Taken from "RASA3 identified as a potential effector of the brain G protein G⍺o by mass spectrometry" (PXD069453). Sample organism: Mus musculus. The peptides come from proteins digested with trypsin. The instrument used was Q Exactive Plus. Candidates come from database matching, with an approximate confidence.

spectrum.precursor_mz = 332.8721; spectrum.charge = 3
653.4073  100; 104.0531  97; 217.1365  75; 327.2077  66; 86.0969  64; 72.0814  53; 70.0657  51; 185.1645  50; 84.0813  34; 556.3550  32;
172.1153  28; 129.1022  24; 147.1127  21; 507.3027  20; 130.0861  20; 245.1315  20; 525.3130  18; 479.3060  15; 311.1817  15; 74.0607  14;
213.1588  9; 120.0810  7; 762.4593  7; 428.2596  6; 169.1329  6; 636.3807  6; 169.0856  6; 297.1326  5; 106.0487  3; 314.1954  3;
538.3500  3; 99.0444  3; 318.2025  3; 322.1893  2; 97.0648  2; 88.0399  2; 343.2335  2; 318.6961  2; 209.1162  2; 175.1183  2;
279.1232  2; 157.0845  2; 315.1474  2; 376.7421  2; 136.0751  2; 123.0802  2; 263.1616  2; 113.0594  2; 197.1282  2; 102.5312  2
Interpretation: MLVPGRPVK - firm, 99%
PTMs: none
Precursor mass error: -0.5 ppm
Explained intensity: 85%
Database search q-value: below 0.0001
Protein: DmX-like protein 2 (Dmxl2, Q8BPN8)
Species: Mus musculus
Neutral mass: 995.594 Da
Annotated peaks: 147.11 is y1; 74.06 is y1²⁺; 343.23 is y3; 556.36 is y5; 653.41 is y6; 327.21 is y6²⁺; 376.74 is y7²⁺; 245.13 is b2; 129.10 is y1-H2O; 130.09 is y1-NH3; 636.38 is y6-NH3; 318.70 is y6-NH3²⁺; 217.14 is a2; 169.13 is VP-CO internal; 185.16 is LV-CO internal; 197.13 is VP internal; 213.16 is LV internal; 311.18 is PGR internal; 507.30 is PGRPV internal; 70.07 is Imm-P; 72.08 is Imm-V; 84.08 is Imm-K-NH3; 86.10 is Imm-L/I; 104.05 is Imm-M